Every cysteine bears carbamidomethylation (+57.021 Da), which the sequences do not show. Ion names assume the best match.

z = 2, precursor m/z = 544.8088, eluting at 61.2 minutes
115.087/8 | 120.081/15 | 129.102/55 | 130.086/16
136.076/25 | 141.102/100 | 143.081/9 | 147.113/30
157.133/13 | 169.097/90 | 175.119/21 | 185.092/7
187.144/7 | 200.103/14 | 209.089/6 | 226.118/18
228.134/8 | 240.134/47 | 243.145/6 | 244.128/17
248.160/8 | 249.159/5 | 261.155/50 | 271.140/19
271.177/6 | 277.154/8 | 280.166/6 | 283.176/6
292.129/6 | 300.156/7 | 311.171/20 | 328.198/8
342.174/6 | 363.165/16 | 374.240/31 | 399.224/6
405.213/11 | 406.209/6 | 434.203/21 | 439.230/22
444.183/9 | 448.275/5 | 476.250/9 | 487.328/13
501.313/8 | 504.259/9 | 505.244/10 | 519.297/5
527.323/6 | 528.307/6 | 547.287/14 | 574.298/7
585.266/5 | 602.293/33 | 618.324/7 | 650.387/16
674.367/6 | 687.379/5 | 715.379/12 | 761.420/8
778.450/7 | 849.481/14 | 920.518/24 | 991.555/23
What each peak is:
147.11,y1+ +K
261.16,y2+ +N
374.24,y3+ +I
487.33,y4+ +I
650.39,y5+ +Y
778.45,y6+ +Q
849.48,y7+ +A
920.52,y8+ +A
991.56,y9+ +A
169.10,b2+ +PA
240.13,b3+ +A
311.17,b4+ +A
439.23,b5+ +Q
602.29,b6+ +Y
715.38,b7+ +I
129.10,y1-H2O+
130.09,y1-NH3+
243.15,y2-H2O+
244.13,y2-NH3+
761.42,y6-NH3+
585.27,b6-NH3+
141.10,a2+
283.18,a4+
574.30,a6+
687.38,a7+
115.09,int(AA-CO)
143.08,int(AA)
200.10,int(AQ)
228.13,int(IN)
249.16,int(YI-CO)
271.14,int(AAQ)
277.15,int(YI)
292.13,int(QY)
342.17,int(AAAQ)
363.17,int(AQY)
405.21,int(QYI)
434.20,int(AAQY)
476.25,int(AQYI)
136.08,imm Y
Peptide candidates:
1. PAAAQYIINK (99%)
Modifications: none; Elemental formula: C50H81N13O14; Precursor error: +0.4 ppm; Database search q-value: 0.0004; Protein: Leucine/isoleucine/valine transporter subunit, periplasmic-binding component of ABC superfamily (livK1, Q1LKG9); Species: Cupriavidus metallidurans

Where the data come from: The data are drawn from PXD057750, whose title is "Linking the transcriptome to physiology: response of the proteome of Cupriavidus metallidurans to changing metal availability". The specimen is from Cupriavidus metallidurans CH34. Sample details: medium: Tris-buffered mineral salt medium with sodium gluconate. Enzyme used for proteolysis: trypsin. The peptide ions were fragmented by HCD; the mass spectrometer was Orbitrap Exploris 480.